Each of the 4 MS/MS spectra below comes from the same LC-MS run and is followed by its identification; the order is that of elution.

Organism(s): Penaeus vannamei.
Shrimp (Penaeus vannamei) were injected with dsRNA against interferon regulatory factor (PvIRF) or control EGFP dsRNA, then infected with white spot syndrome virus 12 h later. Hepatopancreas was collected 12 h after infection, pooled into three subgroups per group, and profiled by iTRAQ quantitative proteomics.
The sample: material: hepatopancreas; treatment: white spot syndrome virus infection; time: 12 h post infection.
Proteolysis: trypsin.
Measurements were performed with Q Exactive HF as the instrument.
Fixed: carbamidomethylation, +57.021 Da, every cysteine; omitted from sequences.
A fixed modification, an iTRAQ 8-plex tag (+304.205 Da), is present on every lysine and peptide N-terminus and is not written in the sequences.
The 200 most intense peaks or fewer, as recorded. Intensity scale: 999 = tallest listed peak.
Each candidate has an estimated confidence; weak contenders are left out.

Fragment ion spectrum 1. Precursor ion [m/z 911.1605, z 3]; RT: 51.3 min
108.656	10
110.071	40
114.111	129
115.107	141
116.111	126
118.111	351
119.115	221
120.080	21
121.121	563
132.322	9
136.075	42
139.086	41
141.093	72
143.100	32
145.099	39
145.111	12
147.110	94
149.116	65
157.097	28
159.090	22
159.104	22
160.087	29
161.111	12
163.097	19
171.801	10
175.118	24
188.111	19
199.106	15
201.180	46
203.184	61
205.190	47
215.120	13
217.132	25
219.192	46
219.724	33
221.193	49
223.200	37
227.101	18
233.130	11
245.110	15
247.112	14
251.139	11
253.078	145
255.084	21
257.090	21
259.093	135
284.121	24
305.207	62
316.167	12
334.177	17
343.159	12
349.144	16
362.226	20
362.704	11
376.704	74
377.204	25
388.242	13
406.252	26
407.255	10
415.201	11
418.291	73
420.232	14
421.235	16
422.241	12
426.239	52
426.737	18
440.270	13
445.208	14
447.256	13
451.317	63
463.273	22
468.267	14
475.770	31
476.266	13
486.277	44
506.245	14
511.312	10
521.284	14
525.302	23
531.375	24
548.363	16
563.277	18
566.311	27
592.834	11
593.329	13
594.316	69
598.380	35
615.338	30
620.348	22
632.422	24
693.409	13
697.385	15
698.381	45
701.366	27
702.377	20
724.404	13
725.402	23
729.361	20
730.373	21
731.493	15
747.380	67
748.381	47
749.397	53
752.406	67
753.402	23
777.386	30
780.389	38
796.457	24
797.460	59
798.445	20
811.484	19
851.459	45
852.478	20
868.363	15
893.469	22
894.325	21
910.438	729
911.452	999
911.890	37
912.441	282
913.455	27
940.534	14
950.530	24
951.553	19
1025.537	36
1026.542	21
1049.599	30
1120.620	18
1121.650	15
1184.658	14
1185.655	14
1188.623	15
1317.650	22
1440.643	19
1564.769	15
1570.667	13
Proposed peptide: YFHVVVAGPEGSPFEGGVFK - 99%
Calculated monoisotopic mass: 2730.4631 Da | Mass error: -1.3 ppm | Backbone bonds with an ion: 12 of 19 | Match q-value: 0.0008
Annotation: y1 +K (451.317), y2 +F (598.380), y5 +GGV (811.484), y5 2+ (406.252), y6 +E (940.534), y8 +PF (1184.658), y8 2+ (592.834), b1 +Y (468.267), b2 +F (615.338), b3 +H (752.406), b3 2+ (376.704), b4 +V (851.459), b4 2+ (426.239), b5 +V (950.530), b5 2+ (475.770), b6 +V (1049.599), b6 2+ (525.302), b7 +A (1120.620), a1 (440.270), a3 (724.404), internal-GPE (284.121), internal-EGGV (343.159), imm(H) (110.071), imm(Y) (136.075), cleaved tag (305.207), tag reporter (114.111), tag reporter (115.107), tag reporter (116.111), tag reporter (118.111), tag reporter (119.115), tag reporter (121.121), b3 2+ isotope (377.204), b4 2+ isotope (426.737), b3 isotope (753.402), y8 isotope (1185.655)

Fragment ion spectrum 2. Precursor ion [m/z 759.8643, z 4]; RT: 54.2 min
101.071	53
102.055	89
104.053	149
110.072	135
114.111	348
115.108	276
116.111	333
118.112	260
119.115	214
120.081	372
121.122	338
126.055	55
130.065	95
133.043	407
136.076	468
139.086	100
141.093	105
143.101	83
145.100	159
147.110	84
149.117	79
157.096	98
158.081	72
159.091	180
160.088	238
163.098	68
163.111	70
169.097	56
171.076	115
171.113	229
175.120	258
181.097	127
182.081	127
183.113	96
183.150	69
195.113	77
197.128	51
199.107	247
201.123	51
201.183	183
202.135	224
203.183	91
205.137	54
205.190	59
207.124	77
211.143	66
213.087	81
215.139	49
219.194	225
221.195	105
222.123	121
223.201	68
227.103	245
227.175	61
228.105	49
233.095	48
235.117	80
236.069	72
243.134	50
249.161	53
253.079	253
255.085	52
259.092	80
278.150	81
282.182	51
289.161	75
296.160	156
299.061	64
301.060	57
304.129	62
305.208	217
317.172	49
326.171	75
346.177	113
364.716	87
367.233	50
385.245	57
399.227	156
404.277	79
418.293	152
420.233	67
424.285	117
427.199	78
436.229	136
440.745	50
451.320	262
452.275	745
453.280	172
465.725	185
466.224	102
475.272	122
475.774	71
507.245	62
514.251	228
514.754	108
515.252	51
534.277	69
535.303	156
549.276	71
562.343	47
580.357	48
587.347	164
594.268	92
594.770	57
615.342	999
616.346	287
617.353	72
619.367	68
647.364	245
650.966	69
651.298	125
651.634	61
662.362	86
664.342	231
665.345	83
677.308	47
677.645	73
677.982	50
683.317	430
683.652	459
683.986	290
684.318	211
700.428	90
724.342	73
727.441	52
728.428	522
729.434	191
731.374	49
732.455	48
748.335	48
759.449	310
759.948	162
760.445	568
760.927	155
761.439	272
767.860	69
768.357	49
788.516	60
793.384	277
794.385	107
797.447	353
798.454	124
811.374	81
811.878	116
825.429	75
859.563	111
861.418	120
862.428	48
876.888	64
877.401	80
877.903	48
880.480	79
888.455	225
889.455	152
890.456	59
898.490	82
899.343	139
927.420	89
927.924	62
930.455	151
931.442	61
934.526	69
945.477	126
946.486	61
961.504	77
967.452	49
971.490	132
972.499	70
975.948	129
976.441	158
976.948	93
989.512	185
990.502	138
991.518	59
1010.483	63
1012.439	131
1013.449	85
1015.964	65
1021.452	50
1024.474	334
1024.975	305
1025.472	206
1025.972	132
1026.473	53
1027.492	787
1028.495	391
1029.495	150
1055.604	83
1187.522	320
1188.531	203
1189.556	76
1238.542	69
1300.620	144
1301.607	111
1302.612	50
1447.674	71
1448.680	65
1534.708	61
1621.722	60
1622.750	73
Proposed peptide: FYLCTPPTMSSFLCPHEEVFNR - 99%
Calculated monoisotopic mass: 3035.4287 Da | Mass error: -0.2 ppm | Backbone bonds with an ion: 21 of 21 | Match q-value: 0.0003
Annotation: y1 +R (175.120), y2 +N (289.161), y3 +F (436.229), y4 +V (535.303), y5 +E (664.342), y6 +E (793.384), y7 +H (930.455), y7 2+ (465.725), y8 +P (1027.492), y8 2+ (514.251), y9 +C (1187.522), y9 2+ (594.268), y10 +L (1300.620), y11 +F (1447.674), y11 2+ (724.342), y12 +S (1534.708), y12 2+ (767.860), y13 +S (1621.722), y13 2+ (811.374), y14 2+ +M (876.888), y15 2+ +T (927.420), y16 2+ +P (975.948), y16 3+ (650.966), y17 2+ +P (1024.474), y17 3+ (683.317), b1 +F (452.275), b2 +Y (615.342), b3 +L (728.428), b4 +C (888.455), b5 +T (989.512), y8-NH3 (1010.483), y17-NH3 2+ (1015.964), b5-H2O (971.490), a1 (424.285), a2 (587.347), a3 (700.428), internal-TP-CO (171.113), internal-TP-H2O (181.097), internal-PP (195.113), internal-TP (199.107), internal-PH-CO (207.124), internal-TM (233.095), internal-PH (235.117), internal-EE (259.092), internal-TPP-H2O (278.150), internal-TPP (296.160), internal-PPTM (427.199), imm(E) (102.055), imm(M) (104.053), imm(H) (110.072), imm(C(cam)) (133.043), imm(Y) (136.076), tag reporter (114.111), tag reporter (115.108), tag reporter (116.111), tag reporter (118.112), tag reporter (119.115), tag reporter (121.122), b1 isotope (453.280), y7 2+ isotope (466.224), y8 2+ isotope (514.754), y8 2+ 2nd isotope (515.252), y9 2+ isotope (594.770), b2 isotope (616.346), b2 2nd isotope (617.353), y16 3+ isotope (651.298), y16 3+ 2nd isotope (651.634), y5 isotope (665.345), y17 3+ isotope (683.652), y17 3+ 2nd isotope (683.986), y17 3+ 3rd isotope (684.318), b3 isotope (729.434), y12 2+ isotope (768.357), y6 isotope (794.385), y13 2+ isotope (811.878), b4 isotope (889.455), b4 2nd isotope (890.456), y15 2+ isotope (927.924), b5-H2O isotope (972.499), y16 2+ isotope (976.441), y16 2+ 2nd isotope (976.948), y17 2+ isotope (1024.975), y17 2+ 2nd isotope (1025.472), y17 2+ 3rd isotope (1025.972), y8 isotope (1028.495), y8 2nd isotope (1029.495), y9 isotope (1188.531), y11 isotope (1448.680)

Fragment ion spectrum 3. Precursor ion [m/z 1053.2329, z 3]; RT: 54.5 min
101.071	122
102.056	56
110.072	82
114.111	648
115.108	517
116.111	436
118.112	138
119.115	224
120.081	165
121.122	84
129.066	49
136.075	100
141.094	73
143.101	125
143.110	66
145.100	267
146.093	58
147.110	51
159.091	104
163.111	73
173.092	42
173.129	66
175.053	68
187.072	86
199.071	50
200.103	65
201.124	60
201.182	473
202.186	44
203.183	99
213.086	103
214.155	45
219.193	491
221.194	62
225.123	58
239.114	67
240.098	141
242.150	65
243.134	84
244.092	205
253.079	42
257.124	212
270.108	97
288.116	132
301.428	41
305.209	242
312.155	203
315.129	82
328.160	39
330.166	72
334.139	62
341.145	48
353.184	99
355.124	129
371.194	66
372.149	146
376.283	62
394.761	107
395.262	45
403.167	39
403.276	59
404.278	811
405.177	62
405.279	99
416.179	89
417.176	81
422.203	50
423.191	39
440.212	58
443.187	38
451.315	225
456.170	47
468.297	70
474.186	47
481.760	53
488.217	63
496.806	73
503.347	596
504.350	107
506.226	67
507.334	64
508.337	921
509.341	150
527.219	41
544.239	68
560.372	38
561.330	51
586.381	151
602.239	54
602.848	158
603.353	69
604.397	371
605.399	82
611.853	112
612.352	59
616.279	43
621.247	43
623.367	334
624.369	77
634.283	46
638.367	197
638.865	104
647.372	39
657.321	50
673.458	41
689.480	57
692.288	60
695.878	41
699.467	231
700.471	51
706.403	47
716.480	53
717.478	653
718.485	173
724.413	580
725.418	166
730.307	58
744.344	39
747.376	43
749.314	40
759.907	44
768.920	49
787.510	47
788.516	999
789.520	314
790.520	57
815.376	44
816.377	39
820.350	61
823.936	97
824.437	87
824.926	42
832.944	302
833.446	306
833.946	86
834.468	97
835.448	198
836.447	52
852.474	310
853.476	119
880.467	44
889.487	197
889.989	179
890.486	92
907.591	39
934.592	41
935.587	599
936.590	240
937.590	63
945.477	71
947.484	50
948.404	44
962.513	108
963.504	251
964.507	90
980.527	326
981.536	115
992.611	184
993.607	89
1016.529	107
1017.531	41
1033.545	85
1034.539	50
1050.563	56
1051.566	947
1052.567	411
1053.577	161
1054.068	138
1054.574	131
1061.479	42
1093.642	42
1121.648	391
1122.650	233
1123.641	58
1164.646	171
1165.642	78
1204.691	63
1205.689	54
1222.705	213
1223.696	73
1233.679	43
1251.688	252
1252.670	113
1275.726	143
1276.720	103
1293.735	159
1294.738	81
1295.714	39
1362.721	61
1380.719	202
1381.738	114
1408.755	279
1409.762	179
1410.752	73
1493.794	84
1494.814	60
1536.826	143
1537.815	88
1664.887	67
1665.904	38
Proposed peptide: VVTIAFGETADQQLESIAQQTDGK - 99%
Calculated monoisotopic mass: 3156.6764 Da | Mass error: +0.2 ppm | Backbone bonds with an ion: 23 of 23 | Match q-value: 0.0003
Annotation: y1 +K (451.315), y2 +G (508.337), y3 +D (623.367), y4 +T (724.413), y5 +Q (852.474), y6 +Q (980.527), y7 +A (1051.566), y8 +I (1164.646), y9 +S (1251.688), y10 +E (1380.719), y11 +L (1493.794), b1 +V (404.278), b2 +V (503.347), b3 +T (604.397), b4 +I (717.478), b5 +A (788.516), b6 +F (935.587), b7 +G (992.611), b8 +E (1121.648), b9 +T (1222.705), b10 +A (1293.735), b11 +D (1408.755), b12 +Q (1536.826), b13 +Q (1664.887), y4-H2O (706.403), y5-H2O (834.468), y5-NH3 (835.448), y6-H2O (962.513), y6-NH3 (963.504), y6-H2O 2+ (481.760), y7-H2O (1033.545), y9-H2O (1233.679), y10-H2O (1362.721), b3-H2O (586.381), b4-H2O (699.467), b9-H2O (1204.691), b10-H2O (1275.726), a1 (376.283), a4 (689.480), a6 (907.591), internal-TA (173.092), internal-VT-CO (173.129), internal-GE (187.072), internal-AQ (200.103), internal-VT (201.124), internal-QL-CO (214.155), internal-LE-H2O (225.123), internal-QL (242.150), internal-LE (243.134), internal-DQ (244.092), internal-QQ (257.124), internal-LES-H2O (312.155), internal-ADQ (315.129), internal-AQQ (328.160), internal-LES (330.166), internal-FGE (334.139), internal-QLE (371.194), internal-DQQ (372.149), internal-AFGE (405.177), internal-TADQ (416.179), internal-ADQQ (443.187), imm(Q) (101.071), imm(E) (102.056), tag reporter (114.111), tag reporter (115.108), tag reporter (116.111), tag reporter (118.112), tag reporter (119.115), tag reporter (121.122), b1 isotope (405.279), b2 isotope (504.350), y2 isotope (509.341), b3 isotope (605.399), y3 isotope (624.369), b4-H2O isotope (700.471), b4 isotope (718.485), y4 isotope (725.418), b5 isotope (789.520), b5 2nd isotope (790.520), y5-NH3 isotope (836.447), y5 isotope (853.476), b6 isotope (936.590), b6 2nd isotope (937.590), y6-NH3 isotope (964.507), y6 isotope (981.536), b7 isotope (993.607), y7 isotope (1052.567), y7 2nd isotope (1053.577), y7 3rd isotope (1054.574), b8 isotope (1122.650), y8 isotope (1165.642), b9-H2O isotope (1205.689), b10-H2O isotope (1276.720), b10 isotope (1294.738), b11 isotope (1409.762), b13 isotope (1665.904)

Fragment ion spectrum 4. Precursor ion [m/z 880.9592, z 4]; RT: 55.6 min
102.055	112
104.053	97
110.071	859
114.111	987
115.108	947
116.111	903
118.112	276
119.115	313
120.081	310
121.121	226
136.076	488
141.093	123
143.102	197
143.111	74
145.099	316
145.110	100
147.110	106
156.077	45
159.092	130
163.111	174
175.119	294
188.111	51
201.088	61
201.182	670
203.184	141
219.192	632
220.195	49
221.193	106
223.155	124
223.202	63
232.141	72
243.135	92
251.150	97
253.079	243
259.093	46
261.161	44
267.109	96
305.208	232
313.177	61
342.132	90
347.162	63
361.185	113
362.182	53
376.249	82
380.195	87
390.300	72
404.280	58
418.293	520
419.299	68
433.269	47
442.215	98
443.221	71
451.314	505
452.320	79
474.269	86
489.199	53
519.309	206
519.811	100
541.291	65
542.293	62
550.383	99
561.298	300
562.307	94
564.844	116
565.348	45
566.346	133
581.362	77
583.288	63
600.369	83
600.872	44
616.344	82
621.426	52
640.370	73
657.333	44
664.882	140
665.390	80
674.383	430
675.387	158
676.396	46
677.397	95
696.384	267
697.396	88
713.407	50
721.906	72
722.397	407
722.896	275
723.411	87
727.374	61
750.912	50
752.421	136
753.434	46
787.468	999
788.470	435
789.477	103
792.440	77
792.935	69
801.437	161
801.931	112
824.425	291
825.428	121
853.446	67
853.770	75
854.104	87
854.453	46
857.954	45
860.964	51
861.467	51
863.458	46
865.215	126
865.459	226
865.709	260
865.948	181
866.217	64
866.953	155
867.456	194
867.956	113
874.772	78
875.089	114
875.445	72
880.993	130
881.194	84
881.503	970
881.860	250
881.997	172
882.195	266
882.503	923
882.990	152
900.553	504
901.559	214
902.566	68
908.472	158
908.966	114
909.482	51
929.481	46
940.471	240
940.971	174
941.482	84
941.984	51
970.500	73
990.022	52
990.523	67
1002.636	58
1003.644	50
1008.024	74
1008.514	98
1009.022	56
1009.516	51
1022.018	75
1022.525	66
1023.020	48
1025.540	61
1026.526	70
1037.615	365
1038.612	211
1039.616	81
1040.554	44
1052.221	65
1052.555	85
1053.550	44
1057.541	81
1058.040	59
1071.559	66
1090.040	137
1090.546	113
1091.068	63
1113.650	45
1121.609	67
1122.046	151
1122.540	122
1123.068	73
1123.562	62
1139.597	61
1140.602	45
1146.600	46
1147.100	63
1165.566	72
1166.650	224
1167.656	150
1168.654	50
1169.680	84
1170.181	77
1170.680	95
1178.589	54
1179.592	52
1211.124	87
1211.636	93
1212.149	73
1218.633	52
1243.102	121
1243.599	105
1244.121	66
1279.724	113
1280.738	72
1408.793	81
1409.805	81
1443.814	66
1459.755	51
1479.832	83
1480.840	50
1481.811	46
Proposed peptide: LYDKAENGTM(ox)M(ox)FAELEHILLSLGER - 99%
Calculated monoisotopic mass: 3519.8203 Da | Mass error: -3.6 ppm | Backbone bonds with an ion: 19 of 24 | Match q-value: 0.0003
Annotation: y1 +R (175.119), y3 +GE (361.185), y4 +L (474.269), y5 +S (561.298), y6 +L (674.383), y7 +L (787.468), y8 +I (900.553), y9 +H (1037.615), y9 2+ (519.309), y10 +E (1166.650), y11 +L (1279.724), y11 2+ (640.370), y12 +E (1408.793), y13 +A (1479.832), b1 +L (418.293), b2 +Y (581.362), b3 +D (696.384), b4 2+ +K (564.844), b5 2+ +A (600.369), b6 2+ +E (664.882), b7 2+ +N (721.906), b7-NH3 2+ (713.407), b8-H2O (1481.811), b9-NH3 2+ (792.440), b10-H2O 2+ (865.459), b10-NH3 2+ (865.948), a1 (390.300), internal-AE (201.088), internal-HI-CO (223.155), internal-EL (243.135), internal-HI (251.150), internal-EH (267.109), internal-LEH-H2O (362.182), internal-LEH (380.195), imm(E) (102.055), imm(M) (104.053), imm(H) (110.071), imm(Y) (136.076), tag reporter (114.111), tag reporter (115.108), tag reporter (116.111), tag reporter (118.112), tag reporter (119.115), tag reporter (121.121), b1 isotope (419.299), y9 2+ isotope (519.811), y5 isotope (562.307), b4 2+ isotope (565.348), b5 2+ isotope (600.872), b6 2+ isotope (665.390), y6 isotope (675.387), y7 isotope (788.470), y7 2nd isotope (789.477), b9-NH3 2+ isotope (792.935), y8 isotope (901.559), y8 2nd isotope (902.566), y9 isotope (1038.612), y9 2nd isotope (1039.616), y10 isotope (1167.656), y10 2nd isotope (1168.654), y11 isotope (1280.738), y12 isotope (1409.805), y13 isotope (1480.840)